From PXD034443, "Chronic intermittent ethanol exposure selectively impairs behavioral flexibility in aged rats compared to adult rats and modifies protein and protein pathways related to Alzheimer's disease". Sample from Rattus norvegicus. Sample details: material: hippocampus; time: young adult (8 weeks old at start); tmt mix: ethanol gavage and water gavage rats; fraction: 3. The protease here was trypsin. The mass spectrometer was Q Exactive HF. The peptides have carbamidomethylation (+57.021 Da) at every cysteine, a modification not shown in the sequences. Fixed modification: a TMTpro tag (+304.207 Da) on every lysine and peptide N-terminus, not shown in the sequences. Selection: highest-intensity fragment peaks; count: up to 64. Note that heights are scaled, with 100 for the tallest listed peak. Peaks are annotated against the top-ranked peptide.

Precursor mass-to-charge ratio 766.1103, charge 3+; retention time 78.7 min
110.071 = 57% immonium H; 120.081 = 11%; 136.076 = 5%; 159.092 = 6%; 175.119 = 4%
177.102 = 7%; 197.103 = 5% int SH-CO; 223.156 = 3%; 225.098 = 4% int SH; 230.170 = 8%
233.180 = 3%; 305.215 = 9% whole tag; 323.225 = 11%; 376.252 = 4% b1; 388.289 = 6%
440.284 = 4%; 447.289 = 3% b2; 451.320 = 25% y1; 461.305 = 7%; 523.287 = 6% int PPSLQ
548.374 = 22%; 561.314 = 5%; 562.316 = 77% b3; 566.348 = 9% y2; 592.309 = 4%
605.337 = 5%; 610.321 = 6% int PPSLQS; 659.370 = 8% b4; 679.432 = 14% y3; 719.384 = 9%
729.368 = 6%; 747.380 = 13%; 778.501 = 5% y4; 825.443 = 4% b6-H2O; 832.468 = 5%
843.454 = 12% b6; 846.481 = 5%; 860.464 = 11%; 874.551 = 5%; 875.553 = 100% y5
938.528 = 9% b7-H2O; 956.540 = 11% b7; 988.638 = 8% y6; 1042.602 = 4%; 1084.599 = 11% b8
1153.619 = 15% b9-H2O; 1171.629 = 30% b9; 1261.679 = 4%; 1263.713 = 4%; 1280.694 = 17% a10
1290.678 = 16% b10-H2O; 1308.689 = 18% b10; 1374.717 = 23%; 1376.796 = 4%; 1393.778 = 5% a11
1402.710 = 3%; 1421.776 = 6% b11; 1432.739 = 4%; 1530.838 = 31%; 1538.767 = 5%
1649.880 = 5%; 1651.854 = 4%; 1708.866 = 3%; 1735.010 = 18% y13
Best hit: AADPPSLQSHIPVLDK [almost certain, 99%]
Molecular formula: C91[13C]14H172N22[15N]4O30
Precursor mass error: +0.3 ppm
Explained intensity: 67%
Cleavages seen: 14 of 15
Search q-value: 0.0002
Residues whose order the peaks leave open: P5-S6